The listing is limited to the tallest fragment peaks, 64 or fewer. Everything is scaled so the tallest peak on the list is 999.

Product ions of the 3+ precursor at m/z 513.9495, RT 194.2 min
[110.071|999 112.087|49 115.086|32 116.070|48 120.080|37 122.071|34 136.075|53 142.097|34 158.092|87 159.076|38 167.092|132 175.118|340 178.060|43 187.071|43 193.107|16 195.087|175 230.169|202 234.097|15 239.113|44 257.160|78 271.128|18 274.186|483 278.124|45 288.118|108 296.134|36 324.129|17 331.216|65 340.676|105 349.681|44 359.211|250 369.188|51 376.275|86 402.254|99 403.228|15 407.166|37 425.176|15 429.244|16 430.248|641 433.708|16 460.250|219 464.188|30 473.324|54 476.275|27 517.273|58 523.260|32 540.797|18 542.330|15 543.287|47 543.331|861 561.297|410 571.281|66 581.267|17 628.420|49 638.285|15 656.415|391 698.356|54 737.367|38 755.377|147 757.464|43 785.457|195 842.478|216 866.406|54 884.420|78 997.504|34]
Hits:
1) (tmt)-EALLEGHTGEVR - 0.99
PTMs: a TMT 6/10/11-plex tag on the N-terminus
Taxon: Chlamydomonas reinhardtii
Measured neutral mass: 1538.827 Da
Assignments: {"imm H": 110.071, "imm R-NH3": 112.087, "y1-NH3+": 158.092, "internal TG": 159.076, "internal GH-CO": 167.092, "y1+": 175.118, "internal EG": 187.071, "internal GH": 195.087, "tag ion": 230.169, "internal HT": 239.113, "y2-NH3+": 257.160, "y2+": 274.186, "internal GHT-H2O": 278.124, "internal TGE": 288.118, "internal GHT": 296.134, "internal EGH": 324.129, "a1+": 331.216, "y6-H2O++": 340.676, "y6++": 349.681, "b1+": 359.211, "y7-H2O++": 369.188, "a2+": 402.254, "y3+": 403.228, "internal EGHT": 425.176, "b2+": 430.248, "y8-H2O++": 433.708, "y4+": 460.250, "b8++": 540.797, "y5-H2O+": 543.287, "b3+": 543.331, "y5+": 561.297, "a4+": 628.420, "b4+": 656.415, "y6+": 698.356, "y7-H2O+": 737.367, "y7+": 755.377, "a5+": 757.464, "b5+": 785.457, "b6+": 842.478, "y8-H2O+": 866.406, "y8+": 884.420, "y9+": 997.504}

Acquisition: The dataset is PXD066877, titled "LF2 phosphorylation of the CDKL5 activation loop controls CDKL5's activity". The specimen is from Chlamydomonas reinhardtii. The sample: method: TMT 6-plex, Q Exactive Plus. The digesting enzyme was trypsin. Peptide fragmentation: HCD.